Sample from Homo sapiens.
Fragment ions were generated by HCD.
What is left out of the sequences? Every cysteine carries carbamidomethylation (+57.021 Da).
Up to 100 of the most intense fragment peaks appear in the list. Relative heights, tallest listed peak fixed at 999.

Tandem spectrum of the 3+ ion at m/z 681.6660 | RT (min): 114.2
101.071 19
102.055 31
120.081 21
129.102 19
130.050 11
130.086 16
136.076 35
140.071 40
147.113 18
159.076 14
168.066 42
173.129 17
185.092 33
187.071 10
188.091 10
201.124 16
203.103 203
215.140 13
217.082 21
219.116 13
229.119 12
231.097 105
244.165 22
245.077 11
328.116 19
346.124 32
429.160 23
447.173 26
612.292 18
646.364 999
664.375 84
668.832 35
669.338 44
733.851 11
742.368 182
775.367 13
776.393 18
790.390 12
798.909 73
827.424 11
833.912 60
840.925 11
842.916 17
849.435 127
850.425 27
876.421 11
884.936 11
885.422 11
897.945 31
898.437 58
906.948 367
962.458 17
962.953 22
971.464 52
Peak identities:
y6: 775.367
y9^2+ +REY: 612.292
y10^2+ +L: 668.832
y11^2+ +F: 742.368
y12^2+ +I: 798.909
y13^2+ +T: 849.435
y14^2+ +D: 906.948
y15^2+ +E: 971.464
b2 +TE: 231.097
b3 +D: 346.124
b4 +T: 447.173
b13^2+: 827.424
y1-17: 130.050
y2-17: 245.077
y11-17^2+: 733.851
y12-17^2+: 790.390
y13-17^2+: 840.925
y14-18^2+: 897.945
y14-17^2+: 898.437
y15-18^2+: 962.458
y15-17^2+: 962.953
b3-18: 328.116
b4-18: 429.160
a2: 203.103
TI internal: 215.140
DT internal: 217.082
Q immonium: 101.071
E immonium: 102.055
F immonium: 120.081
Y immonium: 136.076
y10^2+ 13C: 669.338
Call: TEDTIFLREYQTRQN(+0.98)Q
Probability correct: 0.50
Other possibilities: TEDTIFLREYQTRQNQ(+0.98) (0.30); TEDTIFLREYQTRQ(+0.98)NQ (0.10); TEDTIFLREYQ(+0.98)TRQNQ (0.05)
Neutral mass: 2041.976 Da